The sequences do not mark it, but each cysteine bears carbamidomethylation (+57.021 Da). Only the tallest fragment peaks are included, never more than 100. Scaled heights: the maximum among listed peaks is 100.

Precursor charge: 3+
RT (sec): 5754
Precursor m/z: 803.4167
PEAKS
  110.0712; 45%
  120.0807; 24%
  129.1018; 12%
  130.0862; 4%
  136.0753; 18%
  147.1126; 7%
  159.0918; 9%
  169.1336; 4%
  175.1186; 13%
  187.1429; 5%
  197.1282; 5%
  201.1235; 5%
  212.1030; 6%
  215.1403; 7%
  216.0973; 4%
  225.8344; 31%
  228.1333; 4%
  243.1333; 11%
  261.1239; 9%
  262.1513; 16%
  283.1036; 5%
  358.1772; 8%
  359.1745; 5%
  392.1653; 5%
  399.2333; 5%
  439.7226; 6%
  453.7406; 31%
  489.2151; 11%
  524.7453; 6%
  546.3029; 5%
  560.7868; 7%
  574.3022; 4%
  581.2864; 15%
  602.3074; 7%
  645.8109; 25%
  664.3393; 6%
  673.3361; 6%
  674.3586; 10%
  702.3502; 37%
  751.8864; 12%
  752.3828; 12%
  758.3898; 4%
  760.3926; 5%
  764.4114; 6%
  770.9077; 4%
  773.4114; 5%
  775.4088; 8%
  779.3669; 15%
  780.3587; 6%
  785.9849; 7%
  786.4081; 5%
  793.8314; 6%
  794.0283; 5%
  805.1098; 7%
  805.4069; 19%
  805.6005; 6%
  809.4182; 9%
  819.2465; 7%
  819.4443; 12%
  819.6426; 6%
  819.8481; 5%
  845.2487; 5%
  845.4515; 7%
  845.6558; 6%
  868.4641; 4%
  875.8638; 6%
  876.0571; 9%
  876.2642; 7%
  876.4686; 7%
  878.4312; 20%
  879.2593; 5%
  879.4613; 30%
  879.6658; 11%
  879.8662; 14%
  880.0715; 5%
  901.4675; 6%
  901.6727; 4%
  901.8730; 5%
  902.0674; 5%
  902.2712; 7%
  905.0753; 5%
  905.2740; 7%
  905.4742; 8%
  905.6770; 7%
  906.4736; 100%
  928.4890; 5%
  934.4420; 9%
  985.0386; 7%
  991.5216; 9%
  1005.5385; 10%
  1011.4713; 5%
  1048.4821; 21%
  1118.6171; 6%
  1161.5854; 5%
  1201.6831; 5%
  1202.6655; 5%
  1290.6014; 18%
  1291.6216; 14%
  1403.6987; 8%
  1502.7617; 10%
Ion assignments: 120.0807 Imm-F, 129.1018 y_1-H2O, 130.0862 y_1-NH3, 136.0753 Imm-Y, 147.1126 y_1, 201.1235 y_4-NH3++, 358.1772 internal PPY, 359.1745 internal MNI, 392.1653 internal PYM, 399.2333 b_3, 453.7406 y_8++, 489.2151 internal PPYM, 524.7453 b_8++, 546.3029 b_4, 581.2864 b_9++, 645.8109 b_10++, 673.3361 internal PPYMIA, 674.3586 b_5, 702.3502 b_11++, 751.8864 b_12++, 752.3828 b_12++ isotope, 809.4182 y_7, 906.4736 y_8, 934.4420 b_7, 1005.5385 y_9, 1048.4821 b_8, 1118.6171 y_10, 1290.6014 b_10, 1403.6987 b_11, 1502.7617 b_12
Possible sequences: {"RELFQEMNIELVPPYMIASK": "98%"}
Mods: none | Elemental formula: C109H174N26O31S2 | Monoisotopic mass: 2407.2280 Da | Mass error: +0.1 ppm | Explained intensity: 44% | Backbone bonds with an ion: 11 of 19 | Species: Homo sapiens | Residues whose order the peaks leave open: R1-L3, E6-M7, P14-S19

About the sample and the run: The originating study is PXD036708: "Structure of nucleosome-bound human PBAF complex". Taxon: Homo sapiens. Peptides were produced with trypsin as the protease. Peptides were fragmented with HCD and the spectra were recorded on Q Exactive.